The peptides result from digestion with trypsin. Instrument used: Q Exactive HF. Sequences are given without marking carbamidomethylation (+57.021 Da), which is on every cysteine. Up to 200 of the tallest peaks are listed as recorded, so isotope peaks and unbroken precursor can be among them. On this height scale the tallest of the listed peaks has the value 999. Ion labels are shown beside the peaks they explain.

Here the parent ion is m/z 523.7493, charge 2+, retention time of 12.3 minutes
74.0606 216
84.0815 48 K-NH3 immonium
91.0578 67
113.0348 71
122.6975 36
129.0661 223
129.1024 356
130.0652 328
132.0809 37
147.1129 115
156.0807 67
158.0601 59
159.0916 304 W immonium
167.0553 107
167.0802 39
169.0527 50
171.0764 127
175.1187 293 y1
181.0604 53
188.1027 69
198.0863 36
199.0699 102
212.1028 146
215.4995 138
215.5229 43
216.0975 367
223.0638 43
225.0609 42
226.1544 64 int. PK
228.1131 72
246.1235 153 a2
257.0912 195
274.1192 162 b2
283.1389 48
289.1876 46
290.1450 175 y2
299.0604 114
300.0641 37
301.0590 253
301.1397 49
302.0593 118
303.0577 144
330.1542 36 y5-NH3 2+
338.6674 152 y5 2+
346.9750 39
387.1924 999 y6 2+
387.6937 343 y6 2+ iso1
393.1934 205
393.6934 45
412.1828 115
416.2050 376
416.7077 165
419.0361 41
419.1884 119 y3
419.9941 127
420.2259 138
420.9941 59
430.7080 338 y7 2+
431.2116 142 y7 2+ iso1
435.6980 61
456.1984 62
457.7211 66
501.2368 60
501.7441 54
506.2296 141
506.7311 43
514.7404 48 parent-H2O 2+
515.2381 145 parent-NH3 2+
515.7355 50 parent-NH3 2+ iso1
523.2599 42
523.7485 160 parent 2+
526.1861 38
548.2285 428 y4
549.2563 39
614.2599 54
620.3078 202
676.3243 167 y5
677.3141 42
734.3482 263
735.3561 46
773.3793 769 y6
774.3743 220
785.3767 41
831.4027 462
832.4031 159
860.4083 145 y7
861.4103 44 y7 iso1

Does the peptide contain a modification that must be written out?
No reportable modification.

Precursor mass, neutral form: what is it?
1045.484 Da; that is (m/z − 1.00728) times 2.

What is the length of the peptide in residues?
Number of residues: 8.

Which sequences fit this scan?
#1 WSPKEEDR (confidence 0.99)

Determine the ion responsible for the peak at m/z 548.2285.
The signal at m/z 548.2285 is annotated y4: the last 4 residues (EEDR), charge 1+.

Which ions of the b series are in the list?
b2.

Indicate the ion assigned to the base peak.
m/z: 387.1924 | Ion: y6 2+ | Description: the last 6 residues (PKEEDR), charge 2+